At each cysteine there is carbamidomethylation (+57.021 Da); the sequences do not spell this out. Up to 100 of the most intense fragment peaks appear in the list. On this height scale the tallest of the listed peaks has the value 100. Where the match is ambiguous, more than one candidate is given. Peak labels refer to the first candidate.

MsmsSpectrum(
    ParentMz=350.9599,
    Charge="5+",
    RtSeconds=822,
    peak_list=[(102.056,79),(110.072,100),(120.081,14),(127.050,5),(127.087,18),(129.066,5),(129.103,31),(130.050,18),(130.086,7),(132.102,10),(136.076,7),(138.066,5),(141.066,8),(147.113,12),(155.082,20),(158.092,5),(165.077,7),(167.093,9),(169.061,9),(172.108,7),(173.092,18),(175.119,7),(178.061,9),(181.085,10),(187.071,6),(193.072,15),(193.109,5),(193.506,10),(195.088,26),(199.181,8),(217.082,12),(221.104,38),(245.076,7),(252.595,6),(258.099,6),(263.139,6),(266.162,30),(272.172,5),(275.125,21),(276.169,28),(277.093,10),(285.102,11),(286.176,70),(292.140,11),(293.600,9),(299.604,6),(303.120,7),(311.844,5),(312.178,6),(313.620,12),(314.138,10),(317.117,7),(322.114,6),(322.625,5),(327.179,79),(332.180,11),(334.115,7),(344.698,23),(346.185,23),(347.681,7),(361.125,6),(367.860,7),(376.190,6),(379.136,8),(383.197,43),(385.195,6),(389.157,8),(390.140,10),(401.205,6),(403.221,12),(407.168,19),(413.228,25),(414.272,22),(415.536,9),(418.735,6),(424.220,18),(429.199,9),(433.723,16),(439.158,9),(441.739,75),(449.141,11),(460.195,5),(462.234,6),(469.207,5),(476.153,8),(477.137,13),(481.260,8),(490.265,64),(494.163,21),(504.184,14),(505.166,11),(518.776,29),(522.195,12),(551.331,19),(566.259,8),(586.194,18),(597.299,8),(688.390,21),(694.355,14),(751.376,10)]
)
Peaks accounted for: y1 = 132.102; y3 = 286.176; y4 = 414.272; y5 = 551.331; y5^2+ = 276.169; y6 = 688.390; y6^2+ = 344.698; y7^2+ = 413.228; y8^2+ = 441.739; y9^2+ = 490.265; y9^3+ = 327.179; y10^2+ = 518.776; y10^3+ = 346.185; b2 = 285.102; b5 = 586.194; b5^2+ = 293.600; b2-CH4SO = 221.104; b4-CH4SO = 407.168; b5-CH4SO = 522.195; int. PGH = 292.140; int. HHK = 403.221; int. PGHH = 429.199; int. HEGD = 439.158; int. GHHH = 469.207; int. PGHHH = 566.259; int. PGHHHK = 694.355; imm. E = 102.056; imm. H = 110.072
Candidate sequences:
  M[+15.9949]HEGDEGPGHHHKPGL, probability 99%
Formula: C73H107N25O24S; Theoretical neutral mass: 1749.7642 Da; Precursor mass error: -0.6 ppm; Intensity explained: 53%; Backbone bonds with an ion: 11 of 15; Protein match: Protein S100-A9 (S100A9, P06702); Species: Homo sapiens; Measured neutral mass: 1749.763 Da

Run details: The specimen is from Homo sapiens. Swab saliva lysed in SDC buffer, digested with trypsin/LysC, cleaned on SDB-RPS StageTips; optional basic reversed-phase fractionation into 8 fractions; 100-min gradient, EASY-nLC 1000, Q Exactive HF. Peptide fragmentation: HCD.